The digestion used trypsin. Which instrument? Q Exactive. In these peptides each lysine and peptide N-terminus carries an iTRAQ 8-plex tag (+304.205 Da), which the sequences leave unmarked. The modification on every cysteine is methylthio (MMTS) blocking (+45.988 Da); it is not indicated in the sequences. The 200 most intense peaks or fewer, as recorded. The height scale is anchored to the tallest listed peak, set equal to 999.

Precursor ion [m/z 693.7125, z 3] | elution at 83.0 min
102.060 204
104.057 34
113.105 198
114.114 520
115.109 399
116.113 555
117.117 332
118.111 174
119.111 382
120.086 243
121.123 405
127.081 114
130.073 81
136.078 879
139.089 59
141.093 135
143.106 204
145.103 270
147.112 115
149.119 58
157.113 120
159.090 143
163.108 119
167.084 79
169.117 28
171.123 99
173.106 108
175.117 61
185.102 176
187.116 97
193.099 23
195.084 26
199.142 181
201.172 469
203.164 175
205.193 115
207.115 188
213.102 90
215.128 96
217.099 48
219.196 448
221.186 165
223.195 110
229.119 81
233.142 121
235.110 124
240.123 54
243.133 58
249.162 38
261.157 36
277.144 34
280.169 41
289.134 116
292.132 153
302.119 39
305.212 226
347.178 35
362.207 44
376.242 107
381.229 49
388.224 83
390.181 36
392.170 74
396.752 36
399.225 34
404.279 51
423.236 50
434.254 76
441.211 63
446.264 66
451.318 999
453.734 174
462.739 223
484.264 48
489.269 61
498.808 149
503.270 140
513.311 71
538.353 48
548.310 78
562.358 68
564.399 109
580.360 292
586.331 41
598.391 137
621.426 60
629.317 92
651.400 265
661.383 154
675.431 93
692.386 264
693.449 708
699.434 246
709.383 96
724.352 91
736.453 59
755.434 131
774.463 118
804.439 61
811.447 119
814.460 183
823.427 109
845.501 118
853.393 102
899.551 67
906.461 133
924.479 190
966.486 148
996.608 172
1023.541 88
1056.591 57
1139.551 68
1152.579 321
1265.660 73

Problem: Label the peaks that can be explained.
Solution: 113.105 [tag reporter]; 114.114 [tag reporter]; 115.109 [tag reporter]; 116.113 [tag reporter]; 117.117 [tag reporter]; 118.111 [tag reporter]; 119.111 [tag reporter]; 121.123 [tag reporter]; 136.078 [imm Y]; 305.212 [cleaved tag]; 399.225 [y4-NH3++]; 451.318 [y1]; 562.358 [y2-H2O]; 580.360 [y2]; 651.400 [y3]; 709.383 [b3]; 814.460 [y4]; 823.427 [b4]; 906.461 [b5-H2O]; 924.479 [b5]; 1023.541 [b6]; 1056.591 [y6]; 1152.579 [b7]; 1265.660 [b8]

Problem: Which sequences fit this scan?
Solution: FQENTVELYAEK 99%

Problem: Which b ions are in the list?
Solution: b3, b4, b5, b6, b7 and b8.